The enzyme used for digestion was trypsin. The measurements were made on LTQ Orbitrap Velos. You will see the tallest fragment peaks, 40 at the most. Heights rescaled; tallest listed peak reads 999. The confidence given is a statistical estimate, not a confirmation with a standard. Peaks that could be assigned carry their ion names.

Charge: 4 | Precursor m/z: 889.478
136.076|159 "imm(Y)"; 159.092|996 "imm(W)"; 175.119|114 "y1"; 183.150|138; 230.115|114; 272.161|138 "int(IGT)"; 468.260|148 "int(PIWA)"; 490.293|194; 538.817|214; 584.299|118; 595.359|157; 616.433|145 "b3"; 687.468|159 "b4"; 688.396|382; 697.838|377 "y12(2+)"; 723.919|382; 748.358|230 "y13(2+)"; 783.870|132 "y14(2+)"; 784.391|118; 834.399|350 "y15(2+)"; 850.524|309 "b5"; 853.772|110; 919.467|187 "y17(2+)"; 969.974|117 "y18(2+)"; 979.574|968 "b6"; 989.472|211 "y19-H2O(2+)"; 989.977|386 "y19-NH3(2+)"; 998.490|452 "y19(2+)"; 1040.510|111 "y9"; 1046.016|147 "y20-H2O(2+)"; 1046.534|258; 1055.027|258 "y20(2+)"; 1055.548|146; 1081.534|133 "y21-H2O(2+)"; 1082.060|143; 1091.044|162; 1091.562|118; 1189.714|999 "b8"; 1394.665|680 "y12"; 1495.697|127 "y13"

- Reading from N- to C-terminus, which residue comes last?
  Residue: arginine (R).

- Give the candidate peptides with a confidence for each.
  [iTRAQ8plex]-VVIAYEPIWAIGTGLTATPEQAQDTHEAIR (99%)

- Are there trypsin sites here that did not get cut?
  None.

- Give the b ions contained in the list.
  b3, b4, b5, b6 and b8.

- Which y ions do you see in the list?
  y1, y9, y12, y13, y14, y15, y17, y18, y19 and y20.

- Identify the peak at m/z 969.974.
  The signal at m/z 969.974 is annotated y18(2+): the last 18 residues (TGLTATPEQAQDTHEAIR), charge 2+.